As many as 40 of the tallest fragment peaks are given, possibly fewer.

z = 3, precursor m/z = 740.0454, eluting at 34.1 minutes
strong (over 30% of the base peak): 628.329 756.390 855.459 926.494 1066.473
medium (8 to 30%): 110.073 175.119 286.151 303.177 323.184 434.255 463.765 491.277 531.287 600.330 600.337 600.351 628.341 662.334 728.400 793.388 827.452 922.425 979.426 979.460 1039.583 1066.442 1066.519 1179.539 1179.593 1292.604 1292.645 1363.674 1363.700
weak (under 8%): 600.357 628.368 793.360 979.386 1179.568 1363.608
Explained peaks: y1+ (175.119), y2+ (303.177), y4+ (531.287), y5+ (662.334), y6+ (793.360), y7+ (922.425), y8+ (979.426), y9+ (1066.473), y10+ (1179.539), y11+ (1292.645), y12+ (1363.674), b1+ (434.255), b2+ (491.277), b3+ (628.341), b4+ (756.390), b5+ (855.459), b6+ (926.494), b7+ (1039.583), y2-NH3+ (286.151), a3+ (600.337), a4+ (728.400), Imm-H (110.073)
Suggested sequence: [iTRAQ8plex]-EGHQVALLSGEMMVEQR
Reliability: very high, 99%
Elemental formula: C86[13C]7H156N27[15N]O30S2
Share of listed intensity explained: 67%
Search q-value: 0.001
From protein: RNA helicase (DDX19A, A0ABI7WAL5)
Residues: 355-371
Neutral mass: 2217.114 Da
Residues whose order the peaks leave open: V14-E15

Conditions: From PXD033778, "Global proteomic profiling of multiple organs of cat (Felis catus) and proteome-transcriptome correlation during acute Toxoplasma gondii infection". The sample under study is from Felis catus. Digestion was done with trypsin. What were the spectra measured on? TripleTOF 5600.